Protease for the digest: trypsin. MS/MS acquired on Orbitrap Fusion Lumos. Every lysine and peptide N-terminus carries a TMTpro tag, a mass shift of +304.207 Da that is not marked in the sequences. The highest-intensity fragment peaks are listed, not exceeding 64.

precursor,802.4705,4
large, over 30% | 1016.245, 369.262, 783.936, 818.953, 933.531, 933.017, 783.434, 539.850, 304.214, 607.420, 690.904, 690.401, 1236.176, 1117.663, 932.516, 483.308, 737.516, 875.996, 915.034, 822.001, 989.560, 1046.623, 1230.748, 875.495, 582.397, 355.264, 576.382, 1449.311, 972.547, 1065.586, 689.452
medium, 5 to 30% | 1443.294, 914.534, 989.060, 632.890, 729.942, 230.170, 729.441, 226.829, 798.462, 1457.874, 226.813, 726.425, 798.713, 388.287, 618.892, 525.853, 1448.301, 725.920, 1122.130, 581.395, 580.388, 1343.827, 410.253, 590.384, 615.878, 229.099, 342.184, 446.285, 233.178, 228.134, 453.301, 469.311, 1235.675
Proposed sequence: KPMLWDADALNLLAINPDKR
Match confidence: very strong
Calculated monoisotopic mass: 3205.8467 Da
Precursor mass error: +1.9 ppm
Peaks accounted for: y2 (607.42), y2 2+ (304.21), y4 2+ (410.25), y6 (1046.62), y7 (1117.66), y8 (1230.75), y8 2+ (615.88), y9 (1343.83), y10 (1457.87), y10 2+ (729.44), y14 2+ (914.53), y19 2+ (1235.68), b1 (737.52), b1 2+ (369.26), b3 2+ (483.31), b4 2+ (539.85), b5 2+ (632.89), b6 2+ (690.40), b7 2+ (725.92), b8 2+ (783.43), b9 2+ (818.95), b10 2+ (875.50), b11 2+ (932.52), b12 2+ (989.06), internal-LN (228.13), internal-PM (229.10), internal-PML (342.18), b6 2+ M+1 (690.90), b7 2+ M+1 (726.43), y10 2+ M+1 (729.94), b8 2+ M+1 (783.94), b10 2+ M+1 (876.00), y14 2+ M+1 (915.03), b11 2+ M+1 (933.02), b12 2+ M+1 (989.56)